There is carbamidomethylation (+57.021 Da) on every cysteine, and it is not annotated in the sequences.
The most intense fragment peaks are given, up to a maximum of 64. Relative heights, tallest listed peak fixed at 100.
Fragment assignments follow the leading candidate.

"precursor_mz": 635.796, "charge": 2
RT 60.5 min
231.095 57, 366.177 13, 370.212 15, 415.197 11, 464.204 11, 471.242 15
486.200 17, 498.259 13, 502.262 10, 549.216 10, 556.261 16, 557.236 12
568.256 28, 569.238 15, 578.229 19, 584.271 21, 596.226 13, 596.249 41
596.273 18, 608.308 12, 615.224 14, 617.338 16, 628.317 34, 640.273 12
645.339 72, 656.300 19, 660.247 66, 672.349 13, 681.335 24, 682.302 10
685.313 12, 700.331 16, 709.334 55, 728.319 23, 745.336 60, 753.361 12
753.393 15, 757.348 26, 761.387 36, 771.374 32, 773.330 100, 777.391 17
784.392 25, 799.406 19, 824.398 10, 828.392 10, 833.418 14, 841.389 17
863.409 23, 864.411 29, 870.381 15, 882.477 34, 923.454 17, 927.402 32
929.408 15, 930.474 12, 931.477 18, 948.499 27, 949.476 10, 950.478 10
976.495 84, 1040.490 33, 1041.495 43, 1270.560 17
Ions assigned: 231.095: y2; 366.177: int. LDH; 464.204: b8(2+); 498.259: y5; 596.249: b5-64; 660.247: b5; 709.334: b6-64; 745.336: a6; 773.330: b6; 863.409: y8; 870.381: b7; 927.402: b8; 976.495: y9; 1040.490: b9; 1041.495: b9 M+1
Assignment: M(ox)M(ox)LDHLPGLPD
Estimated confidence: 0.99
Other possibilities: n/a
Modified residues: oxidation on M1 and oxidation on M2; Formula: C54H87N13O18S2; Monoisotopic mass: 1269.5733 Da; Intensity explained: 41%; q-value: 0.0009; Precursor neutral mass: 1269.577 Da

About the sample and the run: The proteins underwent trypsin digestion. Spectra from timsTOF Pro.